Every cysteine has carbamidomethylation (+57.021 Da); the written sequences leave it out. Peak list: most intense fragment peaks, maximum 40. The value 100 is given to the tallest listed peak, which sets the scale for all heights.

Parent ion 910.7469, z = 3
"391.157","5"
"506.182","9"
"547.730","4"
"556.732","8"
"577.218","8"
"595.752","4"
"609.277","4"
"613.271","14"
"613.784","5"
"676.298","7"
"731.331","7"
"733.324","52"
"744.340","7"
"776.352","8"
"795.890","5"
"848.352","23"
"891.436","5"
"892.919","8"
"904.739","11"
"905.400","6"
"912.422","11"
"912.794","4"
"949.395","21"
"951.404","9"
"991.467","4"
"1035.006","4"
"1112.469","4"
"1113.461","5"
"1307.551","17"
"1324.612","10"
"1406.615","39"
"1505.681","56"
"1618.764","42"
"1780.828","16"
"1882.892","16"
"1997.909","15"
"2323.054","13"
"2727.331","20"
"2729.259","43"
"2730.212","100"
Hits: {"NEFDAVVDKCEVVIYTDPAECTR": "very strong, 99%"}
Monoisotopic mass: 2729.2313 Da
Share of listed intensity explained: 77%
Bonds covered: 11 of 22
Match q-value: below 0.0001
Peak labels:
mz,ion
391.157,b_3
506.182,b_4
547.730,y_9-H2O^2
556.732,y_9^2
577.218,b_5
613.271,y_10^2
676.298,b_6
733.324,y_6
744.340,b_13-H2O^2
848.352,y_7
891.436,b_15^2
904.739,precursor-H2O^3
912.422,y_15-NH3^2
949.395,y_8
1112.469,y_9
1307.551,b_11
1324.612,y_11
1406.615,b_12
1505.681,b_13
1618.764,b_14
1882.892,b_16
1997.909,b_17
2323.054,y_20-NH3
2730.212,precursor

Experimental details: Proteins were cut into peptides with trypsin.